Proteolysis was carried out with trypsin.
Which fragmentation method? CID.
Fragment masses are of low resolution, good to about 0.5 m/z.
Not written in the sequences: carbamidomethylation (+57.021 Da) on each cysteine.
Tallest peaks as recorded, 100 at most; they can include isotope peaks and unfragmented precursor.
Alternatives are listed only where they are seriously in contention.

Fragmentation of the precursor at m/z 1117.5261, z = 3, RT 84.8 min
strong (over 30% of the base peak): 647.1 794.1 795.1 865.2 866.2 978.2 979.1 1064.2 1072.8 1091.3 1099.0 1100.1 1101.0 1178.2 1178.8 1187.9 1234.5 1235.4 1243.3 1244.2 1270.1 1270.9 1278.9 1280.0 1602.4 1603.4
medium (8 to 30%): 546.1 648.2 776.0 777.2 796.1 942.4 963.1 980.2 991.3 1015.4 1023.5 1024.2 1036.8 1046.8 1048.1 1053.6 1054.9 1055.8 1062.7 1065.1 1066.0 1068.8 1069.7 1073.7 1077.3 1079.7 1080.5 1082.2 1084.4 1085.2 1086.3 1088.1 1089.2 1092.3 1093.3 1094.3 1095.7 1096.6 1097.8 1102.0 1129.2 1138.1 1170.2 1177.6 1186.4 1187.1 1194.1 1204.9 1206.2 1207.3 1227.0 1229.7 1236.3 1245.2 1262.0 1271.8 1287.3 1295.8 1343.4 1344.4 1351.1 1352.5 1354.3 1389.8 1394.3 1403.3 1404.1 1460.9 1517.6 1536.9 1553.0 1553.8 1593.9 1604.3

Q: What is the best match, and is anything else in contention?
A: MTLSHDNTGPDPSWDVEYVEVIAFTDNAVK
Conf.: confident

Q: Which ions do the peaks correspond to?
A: 546.1: y(5) | 647.1: y(6) | 648.2: y(6) isotope | 777.2: y(7)-NH3 | 794.1: y(7) | 795.1: y(7) isotope | 865.2: y(8) | 978.2: y(9) | 979.1: y(9) isotope | 1023.5: b(18) 2+ | 1072.8: b(19) 2+ | 1077.3: y(10) | 1091.3: y(19) 2+ | 1187.1: b(21) 2+ | 1234.5: b(22)-H2O 2+ | 1243.3: b(22) 2+ | 1278.9: b(23) 2+ | 1352.5: b(24) 2+ | 1403.3: b(25) 2+ | 1517.6: b(27) 2+ | 1553.0: b(28) 2+ | 1602.4: b(29) 2+

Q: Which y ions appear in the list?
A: y5, y6, y7, y8, y9, y10 and y19.

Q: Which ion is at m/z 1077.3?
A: The peak at m/z 1077.3 comes from y(10), that is, the last 10 residues (VIAFTDNAVK), charge 1+.